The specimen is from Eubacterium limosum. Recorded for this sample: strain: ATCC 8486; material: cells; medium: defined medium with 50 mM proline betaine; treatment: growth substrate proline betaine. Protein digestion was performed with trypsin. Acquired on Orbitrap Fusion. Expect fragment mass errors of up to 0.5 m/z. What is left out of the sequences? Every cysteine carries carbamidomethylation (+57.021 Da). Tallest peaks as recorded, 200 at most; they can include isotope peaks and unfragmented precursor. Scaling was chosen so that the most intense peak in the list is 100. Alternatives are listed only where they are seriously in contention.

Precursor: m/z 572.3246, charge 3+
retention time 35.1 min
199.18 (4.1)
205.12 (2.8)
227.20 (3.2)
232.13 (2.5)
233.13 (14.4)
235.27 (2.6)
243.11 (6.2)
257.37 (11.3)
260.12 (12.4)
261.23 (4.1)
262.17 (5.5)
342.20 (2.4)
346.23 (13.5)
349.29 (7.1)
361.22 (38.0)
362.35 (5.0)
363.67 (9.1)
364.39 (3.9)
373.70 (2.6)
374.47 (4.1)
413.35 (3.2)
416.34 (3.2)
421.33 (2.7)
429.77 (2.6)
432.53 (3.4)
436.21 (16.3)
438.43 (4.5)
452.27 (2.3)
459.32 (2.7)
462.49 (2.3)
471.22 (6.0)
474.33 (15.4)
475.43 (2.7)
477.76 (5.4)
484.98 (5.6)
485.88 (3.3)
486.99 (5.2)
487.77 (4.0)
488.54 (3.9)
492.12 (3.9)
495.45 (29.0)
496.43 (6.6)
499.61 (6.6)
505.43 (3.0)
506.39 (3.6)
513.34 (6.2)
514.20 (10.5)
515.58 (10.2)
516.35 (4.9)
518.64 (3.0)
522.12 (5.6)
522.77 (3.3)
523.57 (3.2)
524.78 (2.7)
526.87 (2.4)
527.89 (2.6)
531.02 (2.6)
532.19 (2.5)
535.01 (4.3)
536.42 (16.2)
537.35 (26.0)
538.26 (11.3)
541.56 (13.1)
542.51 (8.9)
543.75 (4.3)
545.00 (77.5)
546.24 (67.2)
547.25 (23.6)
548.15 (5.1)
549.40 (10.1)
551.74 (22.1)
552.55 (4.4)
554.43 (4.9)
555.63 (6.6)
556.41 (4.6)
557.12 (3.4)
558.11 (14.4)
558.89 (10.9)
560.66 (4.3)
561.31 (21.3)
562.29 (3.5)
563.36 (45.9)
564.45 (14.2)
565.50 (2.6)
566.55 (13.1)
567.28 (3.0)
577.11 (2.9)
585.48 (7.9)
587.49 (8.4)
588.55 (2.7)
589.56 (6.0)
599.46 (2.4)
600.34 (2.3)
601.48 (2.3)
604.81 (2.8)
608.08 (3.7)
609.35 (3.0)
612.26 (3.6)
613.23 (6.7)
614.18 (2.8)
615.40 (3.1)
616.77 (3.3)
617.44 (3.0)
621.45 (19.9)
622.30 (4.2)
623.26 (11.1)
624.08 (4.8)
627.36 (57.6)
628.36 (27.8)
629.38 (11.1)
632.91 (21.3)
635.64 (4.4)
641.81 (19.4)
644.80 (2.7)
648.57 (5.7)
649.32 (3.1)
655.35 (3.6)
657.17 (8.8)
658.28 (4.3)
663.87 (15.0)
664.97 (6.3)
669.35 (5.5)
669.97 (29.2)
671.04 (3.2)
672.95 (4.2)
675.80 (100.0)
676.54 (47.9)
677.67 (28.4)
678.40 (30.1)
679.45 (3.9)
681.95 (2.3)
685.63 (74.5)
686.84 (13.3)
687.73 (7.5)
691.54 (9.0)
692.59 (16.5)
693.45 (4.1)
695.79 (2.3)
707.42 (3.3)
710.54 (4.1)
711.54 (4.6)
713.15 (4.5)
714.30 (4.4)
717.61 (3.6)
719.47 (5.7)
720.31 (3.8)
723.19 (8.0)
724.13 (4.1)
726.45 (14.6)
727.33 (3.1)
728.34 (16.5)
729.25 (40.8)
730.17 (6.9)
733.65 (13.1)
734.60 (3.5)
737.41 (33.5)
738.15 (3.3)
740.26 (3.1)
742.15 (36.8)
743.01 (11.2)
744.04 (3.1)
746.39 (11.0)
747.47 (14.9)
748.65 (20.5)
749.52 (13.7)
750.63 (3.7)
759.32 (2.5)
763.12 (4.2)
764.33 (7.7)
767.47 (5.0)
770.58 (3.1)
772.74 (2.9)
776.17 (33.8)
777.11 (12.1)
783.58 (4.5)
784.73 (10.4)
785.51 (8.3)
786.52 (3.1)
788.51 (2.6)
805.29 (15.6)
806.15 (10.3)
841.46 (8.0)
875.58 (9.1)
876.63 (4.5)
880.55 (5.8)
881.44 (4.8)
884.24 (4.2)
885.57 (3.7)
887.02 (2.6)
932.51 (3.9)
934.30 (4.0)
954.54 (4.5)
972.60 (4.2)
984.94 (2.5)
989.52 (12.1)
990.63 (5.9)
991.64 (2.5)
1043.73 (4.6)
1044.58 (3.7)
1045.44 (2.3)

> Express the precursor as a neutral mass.
1713.952 Da, i.e. (m/z − 1.00728) × 3.

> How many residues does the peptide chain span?
15 residues in total.

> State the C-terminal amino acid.
K, that is, lysine.

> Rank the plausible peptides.
TMIPAIVNQCIITLK [very strong, 99%]

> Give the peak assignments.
{"545.00": "y(9)^2+", "685.63": "y(12)^2+", "627.36": "b(6)", "361.22": "y(3)", "742.15": "y(13)^2+", "776.17": "b(14)-18^2+", "495.45": "y(8)^2+", "628.36": "b(6) 13C", "621.45": "b(11)^2+", "728.34": "b(13)^2+", "474.33": "y(4)", "747.47": "y(6)", "726.45": "b(7)", "233.13": "b(2)", "346.23": "b(3)", "566.55": "precursor-18^3+", "260.12": "y(2)", "989.52": "y(8)", "514.20": "b(5)", "875.58": "y(7)", "363.67": "b(7)^2+", "587.49": "y(5)", "990.63": "y(8) 13C", "362.35": "y(3) 13C", "876.63": "y(7) 13C", "727.33": "b(7) 13C", "475.43": "y(4) 13C", "588.55": "y(5) 13C"}

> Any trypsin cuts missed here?
Missed cleavages: none.

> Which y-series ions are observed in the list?
y2, y3, y4, y5, y6, y7, y8, y9, y12 and y13.

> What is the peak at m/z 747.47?
The ion y(6) gives the peak at m/z 747.47; it corresponds to the last 6 residues (CIITLK), charge 1+.

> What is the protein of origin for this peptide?
Amino acid ABC transporter permease (B2M23_07335, A0A0U3FVD5), residues 144 to 158 (other genes whose proteins hold it: 1).